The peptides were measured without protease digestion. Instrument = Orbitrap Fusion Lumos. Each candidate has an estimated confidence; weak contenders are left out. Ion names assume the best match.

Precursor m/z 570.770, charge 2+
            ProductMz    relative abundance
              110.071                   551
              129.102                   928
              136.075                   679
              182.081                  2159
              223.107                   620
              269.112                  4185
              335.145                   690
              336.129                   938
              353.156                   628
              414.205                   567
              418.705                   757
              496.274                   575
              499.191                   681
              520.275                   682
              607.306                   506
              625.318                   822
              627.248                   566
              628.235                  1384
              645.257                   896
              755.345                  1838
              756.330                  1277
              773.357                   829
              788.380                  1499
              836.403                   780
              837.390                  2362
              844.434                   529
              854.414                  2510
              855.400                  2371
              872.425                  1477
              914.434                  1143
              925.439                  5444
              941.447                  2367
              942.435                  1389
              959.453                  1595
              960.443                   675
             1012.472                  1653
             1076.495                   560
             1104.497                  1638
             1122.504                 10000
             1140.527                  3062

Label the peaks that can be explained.
182.081 y1 +Y | 269.112 y2 +S | 496.274 y4 +KV | 625.318 y5 +E | 788.380 y6 +Y | 925.439 y7 +H | 1012.472 y8 +S | 353.156 b3 +QSH | 645.257 b5 +YE | 773.357 b6 +K | 872.425 b7 +V | 959.453 b8 +S | 607.306 y5-H2O | 335.145 b3-H2O | 336.129 b3-NH3 | 499.191 b4-NH3 | 627.248 b5-H2O | 628.235 b5-NH3 | 755.345 b6-H2O | 756.330 b6-NH3 | 854.414 b7-H2O | 855.400 b7-NH3 | 941.447 b8-H2O | 942.435 b8-NH3 | 844.434 a7 | 1140.527 prec | 520.275 internal YEKV | 110.071 immonium H | 136.075 immonium Y

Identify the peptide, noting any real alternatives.
QSHYEKVSY
Estimated probability: 99%

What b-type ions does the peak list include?
b3, b5, b6, b7 and b8.